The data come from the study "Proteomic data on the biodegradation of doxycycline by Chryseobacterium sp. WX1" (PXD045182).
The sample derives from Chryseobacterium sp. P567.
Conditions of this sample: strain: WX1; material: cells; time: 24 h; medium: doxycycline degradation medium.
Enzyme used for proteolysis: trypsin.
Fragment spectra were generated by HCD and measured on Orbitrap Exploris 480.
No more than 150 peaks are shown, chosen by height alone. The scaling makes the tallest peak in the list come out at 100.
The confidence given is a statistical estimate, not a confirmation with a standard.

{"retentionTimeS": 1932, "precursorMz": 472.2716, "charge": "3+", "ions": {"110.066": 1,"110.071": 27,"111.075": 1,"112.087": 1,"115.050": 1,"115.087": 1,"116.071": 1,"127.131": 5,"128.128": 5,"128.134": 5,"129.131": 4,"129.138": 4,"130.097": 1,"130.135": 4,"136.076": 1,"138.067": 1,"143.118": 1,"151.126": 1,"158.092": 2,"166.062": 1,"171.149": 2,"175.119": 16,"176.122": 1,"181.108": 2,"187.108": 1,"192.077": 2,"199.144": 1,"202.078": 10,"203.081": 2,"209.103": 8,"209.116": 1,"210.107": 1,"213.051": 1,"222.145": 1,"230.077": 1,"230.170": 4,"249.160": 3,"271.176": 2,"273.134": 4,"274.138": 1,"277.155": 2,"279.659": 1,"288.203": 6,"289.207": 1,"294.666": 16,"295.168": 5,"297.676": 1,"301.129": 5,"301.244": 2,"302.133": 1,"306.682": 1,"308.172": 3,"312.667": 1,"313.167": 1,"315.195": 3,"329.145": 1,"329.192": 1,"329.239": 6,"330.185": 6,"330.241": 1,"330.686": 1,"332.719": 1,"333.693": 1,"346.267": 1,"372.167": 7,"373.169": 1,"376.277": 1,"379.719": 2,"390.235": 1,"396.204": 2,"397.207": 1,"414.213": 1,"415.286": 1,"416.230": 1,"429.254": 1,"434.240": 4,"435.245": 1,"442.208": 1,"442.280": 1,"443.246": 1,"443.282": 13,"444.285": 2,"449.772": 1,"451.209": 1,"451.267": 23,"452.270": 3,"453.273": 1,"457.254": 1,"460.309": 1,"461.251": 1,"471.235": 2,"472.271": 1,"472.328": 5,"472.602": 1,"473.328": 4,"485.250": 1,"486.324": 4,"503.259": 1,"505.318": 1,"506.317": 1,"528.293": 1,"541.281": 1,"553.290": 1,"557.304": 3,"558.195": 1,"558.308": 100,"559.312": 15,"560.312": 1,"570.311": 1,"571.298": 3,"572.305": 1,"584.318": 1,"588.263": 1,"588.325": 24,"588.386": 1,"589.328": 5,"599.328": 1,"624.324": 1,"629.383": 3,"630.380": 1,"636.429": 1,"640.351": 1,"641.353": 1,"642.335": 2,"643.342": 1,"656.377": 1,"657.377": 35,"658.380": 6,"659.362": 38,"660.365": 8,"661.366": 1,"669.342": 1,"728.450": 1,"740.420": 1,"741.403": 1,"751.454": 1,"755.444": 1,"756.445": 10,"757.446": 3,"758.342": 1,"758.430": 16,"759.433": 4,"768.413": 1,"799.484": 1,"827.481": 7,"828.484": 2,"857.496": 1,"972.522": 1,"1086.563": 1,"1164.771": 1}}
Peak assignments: 110.071 -> H immonium, 111.075 -> H immonium+i, 112.087 -> R-17 immonium, 127.131 -> tag reporter, 128.128 -> tag reporter, 128.134 -> tag reporter, 129.131 -> tag reporter, 129.138 -> tag reporter, 130.135 -> tag reporter, 136.076 -> Y immonium, 158.092 -> y1-17, 171.149 -> int(VV-28), 175.119 -> y1, 176.122 -> y1+i, 181.108 -> int(AH-28), 199.144 -> int(VV), 209.103 -> int(AH), 210.107 -> int(AH)+i, 230.077 -> int(ND), 230.170 -> cleaved tag, 249.160 -> int(YL-28), 271.176 -> y2-17, 273.134 -> int(HY-28), 274.138 -> int(HY-28)+i, 277.155 -> int(YL), 288.203 -> y2, 289.207 -> y2+i, 294.666 -> y4^2, 295.168 -> y4^2+i, 301.129 -> int(HY), 301.244 -> a1, 302.133 -> int(HY)+i, 308.172 -> int(VAH), 329.145 -> int(NDV), 329.239 -> b1, 330.185 -> y5^2, 330.241 -> b1+i, 330.686 -> y5^2+i, 372.167 -> int(AHY), 373.169 -> int(AHY)+i, 379.719 -> y6^2, 414.213 -> int(HYL), 415.286 -> a2, 429.254 -> y7^2, 434.240 -> y3-17, 435.245 -> y3-17+i, 443.282 -> b2, 444.285 -> b2+i, 451.267 -> y3, 452.270 -> y3+i, 453.273 -> y3+2i, 471.235 -> int(VAHY), 472.271 -> precursor^3, 472.602 -> precursor^3+i, 485.250 -> int(AHYL), 541.281 -> b3-17, 558.308 -> b3, 559.312 -> b3+i, 560.312 -> b3+2i, 570.311 -> y4-18, 571.298 -> y4-17, 572.305 -> y4-17+i, 588.325 -> y4, 589.328 -> y4+i, 629.383 -> a4, 630.380 -> a4+i, 640.351 -> b4-17, 641.353 -> b4-17+i, 642.335 -> y5-17, 643.342 -> y5-17+i, 657.377 -> b4, 658.380 -> b4+i, 659.362 -> y5, 660.365 -> y5+i, 661.366 -> y5+2i, 728.450 -> a5, 741.403 -> y6-17, 756.445 -> b5, 757.446 -> b5+i, 758.430 -> y6, 759.433 -> y6+i, 799.484 -> a6, 827.481 -> b6, 828.484 -> b6+i, 857.496 -> y7, 972.522 -> y8, 1086.563 -> y9
Peptide: (+229.16)-VNDVVAHYLR 99%
PTMs: a TMT 6/10/11-plex tag on the N-terminus
Precursor error: -0.1 ppm
Share of listed intensity explained: 88%
Bond coverage: 9 of 9
Observed mass: 1413.793 Da